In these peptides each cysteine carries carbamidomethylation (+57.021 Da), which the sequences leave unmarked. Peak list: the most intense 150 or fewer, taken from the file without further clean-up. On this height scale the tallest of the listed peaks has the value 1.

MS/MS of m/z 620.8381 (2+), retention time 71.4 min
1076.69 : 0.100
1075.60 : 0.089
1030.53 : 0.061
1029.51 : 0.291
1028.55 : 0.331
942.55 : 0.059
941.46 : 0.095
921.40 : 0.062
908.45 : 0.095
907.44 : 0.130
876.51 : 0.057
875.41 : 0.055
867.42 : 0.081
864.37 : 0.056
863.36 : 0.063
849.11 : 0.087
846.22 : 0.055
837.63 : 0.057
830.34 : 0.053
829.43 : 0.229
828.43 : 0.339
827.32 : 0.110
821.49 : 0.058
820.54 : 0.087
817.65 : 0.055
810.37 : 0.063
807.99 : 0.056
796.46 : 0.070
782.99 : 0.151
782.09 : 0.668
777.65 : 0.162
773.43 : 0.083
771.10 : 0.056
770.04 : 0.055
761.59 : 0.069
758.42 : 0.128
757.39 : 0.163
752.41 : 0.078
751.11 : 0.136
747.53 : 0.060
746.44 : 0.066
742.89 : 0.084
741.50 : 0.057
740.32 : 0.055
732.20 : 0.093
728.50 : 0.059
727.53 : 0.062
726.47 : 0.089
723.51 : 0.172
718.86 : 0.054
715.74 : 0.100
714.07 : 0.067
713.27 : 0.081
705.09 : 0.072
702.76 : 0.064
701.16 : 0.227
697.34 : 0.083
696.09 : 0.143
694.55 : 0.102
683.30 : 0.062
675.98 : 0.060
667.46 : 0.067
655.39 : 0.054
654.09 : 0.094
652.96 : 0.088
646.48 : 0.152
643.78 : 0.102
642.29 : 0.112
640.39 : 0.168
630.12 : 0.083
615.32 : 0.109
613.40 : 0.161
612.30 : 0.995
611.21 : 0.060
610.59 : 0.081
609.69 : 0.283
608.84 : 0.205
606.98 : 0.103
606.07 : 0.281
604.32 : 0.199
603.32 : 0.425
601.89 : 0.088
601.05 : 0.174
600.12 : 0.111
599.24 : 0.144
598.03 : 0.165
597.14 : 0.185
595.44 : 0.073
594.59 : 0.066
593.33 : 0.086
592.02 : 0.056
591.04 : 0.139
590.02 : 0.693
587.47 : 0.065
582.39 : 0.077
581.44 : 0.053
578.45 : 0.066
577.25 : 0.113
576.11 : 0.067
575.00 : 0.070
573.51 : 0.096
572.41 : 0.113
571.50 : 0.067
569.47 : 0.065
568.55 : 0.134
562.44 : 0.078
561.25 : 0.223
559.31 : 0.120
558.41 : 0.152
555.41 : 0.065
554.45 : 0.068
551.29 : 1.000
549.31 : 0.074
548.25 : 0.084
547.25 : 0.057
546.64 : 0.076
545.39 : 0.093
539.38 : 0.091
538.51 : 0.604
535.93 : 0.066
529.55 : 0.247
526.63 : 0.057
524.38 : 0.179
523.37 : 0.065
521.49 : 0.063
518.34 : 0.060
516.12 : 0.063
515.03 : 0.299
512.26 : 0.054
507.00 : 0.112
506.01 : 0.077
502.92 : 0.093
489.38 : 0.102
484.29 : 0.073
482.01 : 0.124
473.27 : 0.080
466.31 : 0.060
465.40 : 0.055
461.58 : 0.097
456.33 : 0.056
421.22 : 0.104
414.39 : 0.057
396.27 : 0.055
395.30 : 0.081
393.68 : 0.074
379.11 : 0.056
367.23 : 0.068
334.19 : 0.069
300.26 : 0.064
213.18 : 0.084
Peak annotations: 334.19 = y3 +PAF, 421.22 = y4 +S, 558.41 = y5 +H, 757.39 = y7 +QA, 828.43 = y8 +A, 941.46 = y9 +I, 1028.55 = y10 +S, 515.03 = y10++, 213.18 = b2 +VL, 300.26 = b3 +S, 484.29 = b5 +IA, 683.30 = b7 +QA, 820.54 = b8 +H, 907.44 = b9 +S, 1075.60 = b11 +PA, 538.51 = b11++, 740.32 = y7-NH3, 810.37 = y8-H2O, 395.30 = b4-H2O, 466.31 = b5-H2O, 595.44 = b6-NH3, 456.33 = a5, 821.49 = b8 M+1, 829.43 = y8 M+1, 908.45 = b9 M+1, 942.55 = y9 M+1
Best match: VLSIAQAHSPAF - 0.99
Calculated mass: 1239.6612 Da
Precursor error: +0.4 ppm
Cleavages seen: 8 of 11
Organism: Homo sapiens

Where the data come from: The material is from Homo sapiens. Recorded for this sample: method: Orbitrap Fusion Lumos, trypsin digest, CID. Digestion of the proteins employed trypsin. The fragmentation method was CID. Fragment m/z values are accurate only to about 0.5.